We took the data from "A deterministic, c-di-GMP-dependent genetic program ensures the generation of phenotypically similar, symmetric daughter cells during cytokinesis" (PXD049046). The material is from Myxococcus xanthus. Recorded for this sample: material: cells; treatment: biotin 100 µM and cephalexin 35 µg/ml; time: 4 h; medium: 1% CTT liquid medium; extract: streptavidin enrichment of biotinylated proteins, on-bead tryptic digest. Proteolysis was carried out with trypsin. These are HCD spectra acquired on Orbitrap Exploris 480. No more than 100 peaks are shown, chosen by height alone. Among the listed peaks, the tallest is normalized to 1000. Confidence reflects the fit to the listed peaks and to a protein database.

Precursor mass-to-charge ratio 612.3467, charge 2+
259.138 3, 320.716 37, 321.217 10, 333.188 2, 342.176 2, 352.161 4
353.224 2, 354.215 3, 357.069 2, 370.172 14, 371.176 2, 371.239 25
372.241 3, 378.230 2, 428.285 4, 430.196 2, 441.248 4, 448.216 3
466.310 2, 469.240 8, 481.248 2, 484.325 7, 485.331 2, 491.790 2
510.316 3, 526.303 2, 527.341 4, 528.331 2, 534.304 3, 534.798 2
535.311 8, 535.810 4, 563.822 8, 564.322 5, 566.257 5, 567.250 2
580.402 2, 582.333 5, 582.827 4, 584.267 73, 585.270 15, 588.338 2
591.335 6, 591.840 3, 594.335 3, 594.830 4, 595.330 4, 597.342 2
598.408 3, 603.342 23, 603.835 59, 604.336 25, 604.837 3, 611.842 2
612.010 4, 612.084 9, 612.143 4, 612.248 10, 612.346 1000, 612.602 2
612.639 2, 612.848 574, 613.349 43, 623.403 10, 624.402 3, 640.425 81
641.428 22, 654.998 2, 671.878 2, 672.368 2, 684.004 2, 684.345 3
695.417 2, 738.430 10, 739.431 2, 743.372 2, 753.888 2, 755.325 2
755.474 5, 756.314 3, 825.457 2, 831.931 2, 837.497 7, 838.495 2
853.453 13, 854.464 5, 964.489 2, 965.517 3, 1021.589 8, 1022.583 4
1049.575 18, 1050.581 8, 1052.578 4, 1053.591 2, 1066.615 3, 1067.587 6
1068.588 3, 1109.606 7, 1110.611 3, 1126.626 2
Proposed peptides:
#1 PGSQVDIRPVR	high
Formula: C52H90N18O16
Mass error: +0.5 ppm
Matched intensity: 93%
Backbone bonds with an ion: 9 of 10
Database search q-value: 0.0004
Source protein: Small ribosomal subunit protein bS1 (BHS09_18710, A0A4Y6CGN8)
Location: 148-158
Species: Myxococcus xanthus
Peptide ends: one end was not made by the enzyme
Assigned peaks:
  320.716 y5(2+)
  321.217 y5(2+) isotope
  342.176 a4
  352.161 b4-18
  354.215 y3-17
  370.172 b4
  371.176 b4 isotope
  371.239 y3
  372.241 y3 isotope
  378.230 y6(2+)
  430.196 int SQVD
  441.248 a5
  469.240 b5
  491.790 y8(2+)
  510.316 y4-17
  526.303 y9-18(2+)
  527.341 y4
  535.311 y9(2+)
  535.810 y9(2+) isotope
  563.822 y10(2+)
  564.322 y10(2+) isotope
  566.257 b6-18
  584.267 b6
  585.270 b6 isotope
  603.342 precursor-18(2+)
  603.835 precursor-17(2+)
  604.336 precursor-17(2+) isotope
  604.837 precursor-17(2+) 2nd isotope
  612.346 precursor(2+)
  612.848 precursor(2+) isotope
  613.349 precursor(2+) 2nd isotope
  623.403 y5-17
  624.402 y5-17 isotope
  640.425 y5
  641.428 y5 isotope
  738.430 y6-17
  739.431 y6-17 isotope
  825.457 a8
  837.497 y7-17
  838.495 y7-17 isotope
  853.453 b8
  1049.575 b10
  1050.581 b10 isotope
  1052.578 y9-17
  1053.591 y9-17 isotope
  1109.606 y10-17
  1110.611 y10-17 isotope
  1126.626 y10